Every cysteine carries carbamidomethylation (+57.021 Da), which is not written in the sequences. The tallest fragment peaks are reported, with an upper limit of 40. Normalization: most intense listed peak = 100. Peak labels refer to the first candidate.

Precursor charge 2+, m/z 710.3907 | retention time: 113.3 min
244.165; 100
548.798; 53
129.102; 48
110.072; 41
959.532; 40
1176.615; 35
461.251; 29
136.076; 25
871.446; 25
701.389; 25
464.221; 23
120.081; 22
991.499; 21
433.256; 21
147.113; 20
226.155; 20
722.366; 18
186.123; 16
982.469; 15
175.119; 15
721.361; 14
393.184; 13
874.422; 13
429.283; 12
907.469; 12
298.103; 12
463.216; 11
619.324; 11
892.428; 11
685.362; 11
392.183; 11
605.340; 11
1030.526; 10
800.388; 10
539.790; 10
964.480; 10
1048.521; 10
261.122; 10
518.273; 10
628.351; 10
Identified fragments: 244.165 -> y(2), 548.798 -> y(10)(2+), 129.102 -> y(1)-H2O, 110.072 -> Imm-H, 959.532 -> y(9), 1176.615 -> b(11), 461.251 -> b(4), 701.389 -> prec-H2O(2+), 991.499 -> b(9), 433.256 -> a(4), 147.113 -> y(1), 226.155 -> y(2)-H2O, 186.123 -> int. GK, 874.422 -> b(8)-H2O, 429.283 -> y(4), 619.324 -> b(6), 892.428 -> b(8), 605.340 -> y(11)(2+), 539.790 -> y(10)-H2O(2+), 1048.521 -> b(10), 518.273 -> b(5)
Candidates, best first:
#1 [Gln->pyro-Glu]-QVIHGTSWVGKPK (confident, 99%)
Modifications: cyclisation to pyroglutamate on the N-terminus; Mass error: -0.1 ppm; Intensity explained: 67%; Bonds covered: 10 of 12; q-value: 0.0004; Order taken from the database: Q1-V2, S7-W8

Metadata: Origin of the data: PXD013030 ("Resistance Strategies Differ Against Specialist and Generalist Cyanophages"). The peptides result from digestion with trypsin. Instrument: Q Exactive (fragmentation by HCD).